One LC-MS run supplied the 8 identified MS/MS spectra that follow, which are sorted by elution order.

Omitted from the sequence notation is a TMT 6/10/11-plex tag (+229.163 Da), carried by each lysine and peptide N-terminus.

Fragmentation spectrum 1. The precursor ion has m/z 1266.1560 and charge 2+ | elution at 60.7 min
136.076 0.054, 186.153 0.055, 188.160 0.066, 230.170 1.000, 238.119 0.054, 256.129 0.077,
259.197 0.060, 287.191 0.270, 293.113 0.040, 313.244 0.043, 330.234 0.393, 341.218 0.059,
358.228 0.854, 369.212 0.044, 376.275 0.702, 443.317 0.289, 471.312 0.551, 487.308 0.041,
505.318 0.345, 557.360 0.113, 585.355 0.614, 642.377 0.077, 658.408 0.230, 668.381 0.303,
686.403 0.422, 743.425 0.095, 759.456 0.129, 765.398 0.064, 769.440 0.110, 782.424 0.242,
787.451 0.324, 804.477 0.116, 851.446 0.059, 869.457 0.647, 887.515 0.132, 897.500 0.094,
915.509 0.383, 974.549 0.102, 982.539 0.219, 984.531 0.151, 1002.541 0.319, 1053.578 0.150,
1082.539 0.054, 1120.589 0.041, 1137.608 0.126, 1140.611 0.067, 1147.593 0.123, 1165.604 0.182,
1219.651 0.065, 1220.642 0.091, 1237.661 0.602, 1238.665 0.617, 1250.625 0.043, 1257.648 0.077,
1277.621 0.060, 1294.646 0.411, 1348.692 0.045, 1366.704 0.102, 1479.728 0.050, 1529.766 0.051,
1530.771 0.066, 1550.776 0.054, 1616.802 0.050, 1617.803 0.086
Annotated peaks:
y1 +K 376.275
y2 +E 505.318
y3 +Y 668.381
y4 +N 782.424
y5 +S 869.457
y6 +I 982.539
y7 +A 1053.578
y8 +S 1140.611
y9 +P 1237.661
y10 +E 1366.704
y11 +Y 1529.766
y12 +S 1616.802
b1 +G 287.191
b2 +A 358.228
b3 +I 471.312
b4 +N 585.355
b5 +T 686.403
b6 +T 787.451
b7 +Q 915.509
b8 +S 1002.541
b9 +Y 1165.604
b10 +E 1294.646
y2-H2O 487.308
y5-H2O 851.446
y9-H2O 1219.651
y9-NH3 1220.642
y10-H2O 1348.692
b6-H2O 769.440
b7-H2O 897.500
b8-H2O 984.531
b9-H2O 1147.593
b10-NH3 1277.621
a1 259.197
a2 330.234
a3 443.317
a4 557.360
a5 658.408
a6 759.456
a7 887.515
a8 974.549
a9 1137.608
prec-NH3²⁺ 1257.648
int(PSA-H2O) 238.119
int(PSA) 256.129
int(YE) 293.113
int(PSAI) 369.212
immonium Y 136.076
whole tag 230.170
y9 iso1 1238.665
y11 iso1 1530.771
y12 iso1 1617.803
Top candidate: GAINTTQSYEPSAISNYEK
Assignment confidence: high, 99%
Bonds covered: 18 of 18; Neutral mass: 2530.297 Da; Order not shown by the fragments: none

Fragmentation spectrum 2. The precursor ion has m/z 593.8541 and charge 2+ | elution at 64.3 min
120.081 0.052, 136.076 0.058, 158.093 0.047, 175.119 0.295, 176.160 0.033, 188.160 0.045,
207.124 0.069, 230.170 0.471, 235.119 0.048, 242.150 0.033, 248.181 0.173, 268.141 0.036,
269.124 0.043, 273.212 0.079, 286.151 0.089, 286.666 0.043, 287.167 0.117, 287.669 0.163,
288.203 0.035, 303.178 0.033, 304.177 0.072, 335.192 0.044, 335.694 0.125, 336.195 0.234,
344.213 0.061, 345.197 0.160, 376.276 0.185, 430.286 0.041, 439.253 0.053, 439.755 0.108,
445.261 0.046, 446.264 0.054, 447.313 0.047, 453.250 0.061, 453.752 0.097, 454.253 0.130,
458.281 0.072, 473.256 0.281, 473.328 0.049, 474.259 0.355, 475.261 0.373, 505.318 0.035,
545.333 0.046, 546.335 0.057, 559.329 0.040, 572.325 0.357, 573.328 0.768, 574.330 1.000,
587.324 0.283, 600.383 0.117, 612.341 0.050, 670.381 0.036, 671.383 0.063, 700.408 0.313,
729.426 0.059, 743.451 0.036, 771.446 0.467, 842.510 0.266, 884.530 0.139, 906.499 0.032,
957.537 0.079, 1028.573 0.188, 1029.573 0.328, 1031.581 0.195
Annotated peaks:
y1 +R 175.119
y2 +Q 303.178
y5 +LAL 600.383
y6 +E 729.426
y7 +L 842.510
b1 +D 345.197
b2 +L 458.281
b3 +E 587.324
b4 +L 700.408
b5 +A 771.446
b6 +L 884.530
y1-NH3 158.093
y2-NH3 286.151
a2 430.286
a3 559.329
a5 743.451
whole tag 230.170
Top candidate: DLELALQR
Assignment confidence: high, 99%
Bonds covered: 7 of 7; Neutral mass: 1185.694 Da; Order not shown by the fragments: none

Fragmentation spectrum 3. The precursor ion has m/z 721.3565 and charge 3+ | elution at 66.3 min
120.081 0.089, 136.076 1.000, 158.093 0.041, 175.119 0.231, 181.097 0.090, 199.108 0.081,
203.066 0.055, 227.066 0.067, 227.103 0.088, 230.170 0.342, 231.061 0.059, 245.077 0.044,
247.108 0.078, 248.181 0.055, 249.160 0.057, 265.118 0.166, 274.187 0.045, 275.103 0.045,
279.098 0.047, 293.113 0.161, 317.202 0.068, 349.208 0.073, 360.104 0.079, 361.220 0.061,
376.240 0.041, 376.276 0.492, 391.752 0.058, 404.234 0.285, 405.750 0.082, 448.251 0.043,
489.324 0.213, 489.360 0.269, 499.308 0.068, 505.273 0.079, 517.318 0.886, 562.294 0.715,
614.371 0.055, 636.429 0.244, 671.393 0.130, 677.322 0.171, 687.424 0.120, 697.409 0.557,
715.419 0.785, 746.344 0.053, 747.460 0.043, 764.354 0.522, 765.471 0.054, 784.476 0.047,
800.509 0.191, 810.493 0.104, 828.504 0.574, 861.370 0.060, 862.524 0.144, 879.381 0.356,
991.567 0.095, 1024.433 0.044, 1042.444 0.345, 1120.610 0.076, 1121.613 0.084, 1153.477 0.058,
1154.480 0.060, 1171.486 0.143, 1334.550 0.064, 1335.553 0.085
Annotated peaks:
y1 +R 175.119
y2 +V 274.187
y3 +S 361.220
y4 +S 448.251
y5 +G 505.273
y6 +G 562.294
y7 +D 677.322
y8 +S 764.354
y9 +D 879.381
y10 +Y 1042.444
y11 +E 1171.486
y12 +Y 1334.550
b1 +S 317.202
b2 +S 404.234
b3 +L 517.318
b4 +P 614.371
b5 +T 715.419
b6 +L 828.504
b7 +Y 991.567
b8 +E 1120.610
y1-NH3 158.093
y8-H2O 746.344
y9-H2O 861.370
y10-H2O 1024.433
y11-H2O 1153.477
b3-H2O 499.308
b5-H2O 697.409
b6-H2O 810.493
a2 376.240
a3 489.324
a5 687.424
a6 800.509
int(PT-H2O) 181.097
int(PT) 199.108
int(DS) 203.066
int(YE-CO) 265.118
int(YE-H2O) 275.103
int(YD) 279.098
int(YE) 293.113
immonium Y 136.076
whole tag 230.170
b8 iso1 1121.613
y11-H2O iso1 1154.480
y12 iso1 1335.553
Top candidate: SSLPTLYEYDSDGGSSVR
Assignment confidence: high, 99%
Bonds covered: 17 of 17; Neutral mass: 2161.048 Da; Order not shown by the fragments: none

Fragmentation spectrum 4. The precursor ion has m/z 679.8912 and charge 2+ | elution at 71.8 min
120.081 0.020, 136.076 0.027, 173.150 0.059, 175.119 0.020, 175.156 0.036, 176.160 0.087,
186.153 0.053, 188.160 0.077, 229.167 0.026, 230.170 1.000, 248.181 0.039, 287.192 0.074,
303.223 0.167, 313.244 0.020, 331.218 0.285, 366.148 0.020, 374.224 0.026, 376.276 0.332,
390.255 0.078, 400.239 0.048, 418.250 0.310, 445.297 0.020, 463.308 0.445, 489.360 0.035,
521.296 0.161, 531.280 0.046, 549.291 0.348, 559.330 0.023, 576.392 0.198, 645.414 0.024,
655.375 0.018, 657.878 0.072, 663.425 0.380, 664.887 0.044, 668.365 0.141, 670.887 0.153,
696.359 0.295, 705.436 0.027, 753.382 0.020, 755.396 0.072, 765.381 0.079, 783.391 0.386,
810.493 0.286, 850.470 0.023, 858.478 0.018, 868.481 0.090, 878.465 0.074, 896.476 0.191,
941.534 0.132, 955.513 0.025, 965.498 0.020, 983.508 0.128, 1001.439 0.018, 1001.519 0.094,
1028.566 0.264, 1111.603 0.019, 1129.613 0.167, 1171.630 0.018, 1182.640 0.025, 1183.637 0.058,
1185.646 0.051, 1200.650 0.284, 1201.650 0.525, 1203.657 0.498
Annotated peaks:
y1 +K 376.276
y2 +S 463.308
y3 +L 576.392
y4 +S 663.425
y5 +F 810.493
y6 +M 941.534
y7 +S 1028.566
b1 +T 331.218
b2 +S 418.250
b3 +M 549.291
b4 +F 696.359
b5 +S 783.391
b6 +L 896.476
b7 +S 983.508
y2-H2O 445.297
y4-H2O 645.414
b2-H2O 400.239
b3-H2O 531.280
b5-H2O 765.381
b6-H2O 878.465
b7-H2O 965.498
a1 303.223
a2 390.255
a3 521.296
a4 668.365
a5 755.396
a6 868.481
a7 955.513
prec-H2O²⁺ 670.887
int(SMF) 366.148
immonium F 120.081
whole tag 230.170
Top candidate: TSMFSLSK
Assignment confidence: high, 99%
Bonds covered: 7 of 7; Neutral mass: 1357.768 Da; Order not shown by the fragments: none

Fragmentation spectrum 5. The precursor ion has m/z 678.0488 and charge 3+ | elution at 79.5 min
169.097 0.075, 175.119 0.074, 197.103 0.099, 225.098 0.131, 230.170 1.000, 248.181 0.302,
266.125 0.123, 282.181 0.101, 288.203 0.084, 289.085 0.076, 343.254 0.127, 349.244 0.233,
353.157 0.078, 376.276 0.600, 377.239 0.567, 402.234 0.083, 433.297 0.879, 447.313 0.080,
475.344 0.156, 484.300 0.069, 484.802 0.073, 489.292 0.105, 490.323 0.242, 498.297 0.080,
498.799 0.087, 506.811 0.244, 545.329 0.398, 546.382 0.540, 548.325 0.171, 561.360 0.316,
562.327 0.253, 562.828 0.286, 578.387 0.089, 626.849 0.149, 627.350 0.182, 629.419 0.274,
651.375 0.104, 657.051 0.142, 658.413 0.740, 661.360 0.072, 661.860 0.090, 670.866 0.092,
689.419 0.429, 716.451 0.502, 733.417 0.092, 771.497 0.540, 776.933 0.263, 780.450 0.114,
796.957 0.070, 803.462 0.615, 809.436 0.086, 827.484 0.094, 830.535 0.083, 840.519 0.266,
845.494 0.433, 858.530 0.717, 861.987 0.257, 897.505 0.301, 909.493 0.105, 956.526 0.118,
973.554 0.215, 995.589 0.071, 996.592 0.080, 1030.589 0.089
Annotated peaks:
y1 +K 376.276
y2 +G 433.297
y3 +I 546.382
y5 +SM(ox) 780.450
y6 +E 909.493
b1 +F 377.239
b3 +PA 545.329
b4 +L 658.413
b5 +L 771.497
b6 +S 858.530
b7 +H 995.589
b7²⁺ 498.297
b8²⁺ +Q 562.327
b9²⁺ +E 626.849
y4-CH4SO 629.419
y5-CH4SO 716.451
y6-CH4SO 845.494
y7-CH4SO 973.554
b6-H2O 840.519
b7-H2O²⁺ 489.292
b10-H2O²⁺ 661.360
a1 349.244
a6 830.535
int(PA) 169.097
int(SH-CO) 197.103
int(SH) 225.098
int(HQ) 266.125
int(PAL) 282.181
int(SHQ) 353.157
whole tag 230.170
b7²⁺ iso1 498.799
b8²⁺ iso1 562.828
b9²⁺ iso1 627.350
b10-H2O²⁺ iso1 661.860
b7 iso1 996.592
Top candidate: FPALLSHQESM(ox)IGK
Assignment confidence: high, 99%
Bonds covered: 11 of 13; Neutral mass: 2031.125 Da; Order not shown by the fragments: P2-A3, S10-M11

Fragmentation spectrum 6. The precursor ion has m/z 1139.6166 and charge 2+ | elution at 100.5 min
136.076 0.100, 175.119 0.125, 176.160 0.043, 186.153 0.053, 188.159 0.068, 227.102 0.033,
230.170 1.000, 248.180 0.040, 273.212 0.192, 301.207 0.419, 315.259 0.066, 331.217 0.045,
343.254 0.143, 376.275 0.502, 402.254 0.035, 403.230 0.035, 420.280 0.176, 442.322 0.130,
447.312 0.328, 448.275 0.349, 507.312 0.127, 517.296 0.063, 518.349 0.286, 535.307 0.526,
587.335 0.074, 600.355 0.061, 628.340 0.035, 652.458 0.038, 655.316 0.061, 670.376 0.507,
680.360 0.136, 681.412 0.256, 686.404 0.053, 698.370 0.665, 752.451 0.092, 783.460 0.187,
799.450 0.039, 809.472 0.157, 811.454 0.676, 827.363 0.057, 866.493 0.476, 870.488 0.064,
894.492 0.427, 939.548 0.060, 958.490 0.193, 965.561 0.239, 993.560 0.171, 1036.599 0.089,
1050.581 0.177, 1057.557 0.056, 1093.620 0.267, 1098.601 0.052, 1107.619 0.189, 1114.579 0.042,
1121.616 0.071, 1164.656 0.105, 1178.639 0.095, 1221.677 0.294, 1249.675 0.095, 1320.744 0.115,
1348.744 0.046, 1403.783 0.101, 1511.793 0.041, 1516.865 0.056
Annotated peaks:
y1 +K 376.275
y2 +A 447.312
y3 +A 518.349
y4 +Y 681.412
y5 +A 752.451
y6 +G 809.472
y7 +G 866.493
y8 +V 965.561
y9 +A 1036.599
y10 +G 1093.620
y11 +A 1164.656
y12 +G 1221.677
y13 +V 1320.744
b1 +A 301.207
b2 +F 448.275
b3 +S 535.307
b4 +Y 698.370
b5 +L 811.454
b6 +M(ox) 958.490
b7 +V 1057.557
b8 +G 1114.579
y14-CH4SO 1403.783
y15-CH4SO 1516.865
b3-H2O 517.296
b4-H2O 680.360
b6-CH4SO 894.492
b7-CH4SO 993.560
b8-CH4SO 1050.581
b9-CH4SO 1121.616
b10-CH4SO 1178.639
b11-CH4SO 1249.675
b12-CH4SO 1348.744
a1 273.212
a2 420.280
a3 507.312
a4 670.376
a5 783.460
prec-CH4SO²⁺ 1107.619
immonium Y 136.076
whole tag 230.170
Top candidate: AFSYLM(ox)VGAGAVGGAYAAK
Assignment confidence: high, 99%
Bonds covered: 18 of 18; Neutral mass: 2277.219 Da; Order not shown by the fragments: none

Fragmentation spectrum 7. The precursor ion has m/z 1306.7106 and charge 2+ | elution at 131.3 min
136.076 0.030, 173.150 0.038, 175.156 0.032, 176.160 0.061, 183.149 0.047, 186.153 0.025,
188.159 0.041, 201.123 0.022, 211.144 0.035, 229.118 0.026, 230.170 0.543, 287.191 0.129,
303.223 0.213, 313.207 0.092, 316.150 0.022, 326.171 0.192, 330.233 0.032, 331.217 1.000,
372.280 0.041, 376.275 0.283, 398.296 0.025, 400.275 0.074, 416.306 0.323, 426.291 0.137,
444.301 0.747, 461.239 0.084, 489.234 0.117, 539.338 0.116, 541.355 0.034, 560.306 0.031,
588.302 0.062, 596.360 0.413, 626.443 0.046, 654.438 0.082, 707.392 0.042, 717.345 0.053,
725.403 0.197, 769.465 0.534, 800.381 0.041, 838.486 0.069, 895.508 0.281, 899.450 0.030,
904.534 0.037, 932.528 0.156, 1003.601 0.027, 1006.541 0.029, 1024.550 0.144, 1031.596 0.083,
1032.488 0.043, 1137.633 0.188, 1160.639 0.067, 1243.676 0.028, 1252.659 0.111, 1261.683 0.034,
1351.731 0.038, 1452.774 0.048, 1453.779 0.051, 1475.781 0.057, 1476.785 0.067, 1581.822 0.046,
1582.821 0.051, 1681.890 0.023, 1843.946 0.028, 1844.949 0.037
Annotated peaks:
y1 +K 376.275
y2 +Y 539.338
y3 +G 596.360
y4 +E 725.403
y5 +L 838.486
y6 +G 895.508
y7 +E 1024.550
y8 +I 1137.633
y9 +D 1252.659
y10 +V 1351.731
y11 +T 1452.774
y12 +E 1581.822
y14 +YV 1843.946
b1 +T 331.217
b2 +I 444.301
b3 +P 541.355
b4 +L 654.438
b5 +D 769.465
b6 +Y 932.528
b7 +V 1031.596
b8 +E 1160.639
b9 +T 1261.683
b11 +VD 1475.781
y4-H2O 707.392
y7-H2O 1006.541
b2-H2O 426.291
b9-H2O 1243.676
a1 303.223
a2 416.306
a4 626.443
a6 904.534
a7 1003.601
int(IP-CO) 183.149
int(TV) 201.123
int(IP) 211.144
int(LD) 229.118
int(TVD) 316.150
int(PLD) 326.171
int(PLDY) 489.234
int(PLDYV) 588.302
int(PLDYVE) 717.345
immonium Y 136.076
whole tag 230.170
y11 iso1 1453.779
b11 iso1 1476.785
y12 iso1 1582.821
y14 iso1 1844.949
Top candidate: TIPLDYVETVDIEGLEGYK
Assignment confidence: high, 99%
Bonds covered: 18 of 18; Neutral mass: 2611.407 Da; Order not shown by the fragments: none

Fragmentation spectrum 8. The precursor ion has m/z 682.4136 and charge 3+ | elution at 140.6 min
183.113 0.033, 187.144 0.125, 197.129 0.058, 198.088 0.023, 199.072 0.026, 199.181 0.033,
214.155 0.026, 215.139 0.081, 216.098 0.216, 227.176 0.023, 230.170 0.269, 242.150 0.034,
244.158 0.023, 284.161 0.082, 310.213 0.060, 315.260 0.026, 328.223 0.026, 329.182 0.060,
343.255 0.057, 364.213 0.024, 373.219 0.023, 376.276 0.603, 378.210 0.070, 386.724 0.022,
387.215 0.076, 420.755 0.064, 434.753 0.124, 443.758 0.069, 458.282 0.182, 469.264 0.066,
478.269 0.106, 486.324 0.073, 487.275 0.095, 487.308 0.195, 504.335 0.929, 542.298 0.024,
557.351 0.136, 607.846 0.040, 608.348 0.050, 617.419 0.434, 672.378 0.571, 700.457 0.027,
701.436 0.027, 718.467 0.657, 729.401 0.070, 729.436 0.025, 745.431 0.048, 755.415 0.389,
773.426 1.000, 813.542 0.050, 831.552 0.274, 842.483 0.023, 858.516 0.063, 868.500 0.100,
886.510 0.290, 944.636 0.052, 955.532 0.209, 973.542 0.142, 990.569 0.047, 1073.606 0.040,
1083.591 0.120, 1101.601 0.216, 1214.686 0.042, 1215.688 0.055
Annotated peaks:
y1 +K 376.276
y2 +Q 504.335
y3 +L 617.419
y4 +T 718.467
y5 +L 831.552
y6 +L 944.636
b1 +I 343.255
b2 +D 458.282
b3 +V 557.351
b4 +D 672.378
b5 +T 773.426
b6 +I 886.510
b7 +S 973.542
b8 +Q 1101.601
b9 +L 1214.686
y2-H2O 486.324
y2-NH3 487.308
y2-NH3²⁺ 244.158
y4-H2O 700.457
y4-NH3 701.436
y5-H2O 813.542
b5-H2O 755.415
b6-H2O 868.500
b7-H2O 955.532
b8-H2O 1083.591
a1 315.260
a5 745.431
a6 858.516
a8 1073.606
int(TI-CO) 187.144
int(TI-H2O) 197.129
int(SQ-H2O) 198.088
int(LL-CO) 199.181
int(QL-CO) 214.155
int(TI) 215.139
int(SQ) 216.098
int(LL) 227.176
int(QL) 242.150
int(LLT-H2O) 310.213
int(LLT) 328.223
int(ISQ) 329.182
whole tag 230.170
b9 iso1 1215.688
Top candidate: IDVDTISQLLTLQK
Assignment confidence: high, 99%
Bonds covered: 13 of 13; Neutral mass: 2044.219 Da; Order not shown by the fragments: none

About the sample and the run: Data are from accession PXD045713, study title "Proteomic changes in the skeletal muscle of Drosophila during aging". Source organism: Drosophila melanogaster. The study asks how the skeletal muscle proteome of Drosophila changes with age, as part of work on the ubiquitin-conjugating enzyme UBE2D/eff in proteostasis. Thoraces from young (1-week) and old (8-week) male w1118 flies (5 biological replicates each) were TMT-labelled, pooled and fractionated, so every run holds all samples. Sample conditions: run type: fraction series; strain: w1118; material: thorax (skeletal muscle), male; mixed conditions: age 1 week and 8 weeks; fraction: 14. Proteolysis was carried out with trypsin. Instrument: Orbitrap Fusion; fragmentation: HCD.